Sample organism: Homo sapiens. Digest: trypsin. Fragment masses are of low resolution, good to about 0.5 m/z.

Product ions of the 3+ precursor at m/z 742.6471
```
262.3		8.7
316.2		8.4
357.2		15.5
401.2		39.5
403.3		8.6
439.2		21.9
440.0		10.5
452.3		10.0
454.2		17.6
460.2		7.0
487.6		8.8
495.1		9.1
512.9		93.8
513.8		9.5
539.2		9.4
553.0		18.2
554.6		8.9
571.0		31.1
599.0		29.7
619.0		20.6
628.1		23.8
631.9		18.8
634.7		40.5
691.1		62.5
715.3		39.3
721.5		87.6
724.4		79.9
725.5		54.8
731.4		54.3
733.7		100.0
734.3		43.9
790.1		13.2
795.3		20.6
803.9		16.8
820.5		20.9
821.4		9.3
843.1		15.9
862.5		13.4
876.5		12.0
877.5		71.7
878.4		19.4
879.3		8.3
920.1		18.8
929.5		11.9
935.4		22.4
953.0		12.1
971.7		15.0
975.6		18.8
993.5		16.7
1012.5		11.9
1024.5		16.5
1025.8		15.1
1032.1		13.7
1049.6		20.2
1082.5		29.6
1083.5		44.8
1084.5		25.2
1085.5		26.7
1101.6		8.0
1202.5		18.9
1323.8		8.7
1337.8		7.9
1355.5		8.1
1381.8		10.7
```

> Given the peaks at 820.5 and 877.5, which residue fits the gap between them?
The spacing comes out at 57.0. That corresponds to glycine (G), residue mass 57.0.

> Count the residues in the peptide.
Residues: 20.

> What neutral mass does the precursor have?
M = (m/z − 1.00728) × 3 = 2224.919 Da.

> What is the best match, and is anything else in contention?
KNDM[Oxidation]DEPPSGDFGGDEEKSR
Reliability: 0.99

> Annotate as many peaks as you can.
y2: 262.3
y8²⁺: 439.2
y9²⁺: 512.9
y11²⁺: 599.0
y13²⁺: 691.1
b15²⁺: 790.1
y15²⁺: 803.9
y7: 820.5
y7 iso1: 821.4
y8: 877.5
y8 iso1: 878.4
y17²⁺: 935.4
y9: 1024.5
y19²⁺: 1049.6
b11: 1202.5

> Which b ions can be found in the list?
b11 and b15.

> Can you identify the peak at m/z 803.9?
mz=803.9; ion=y15²⁺; description=the last 15 residues (EPPSGDFGGDEEKSR), charge 2+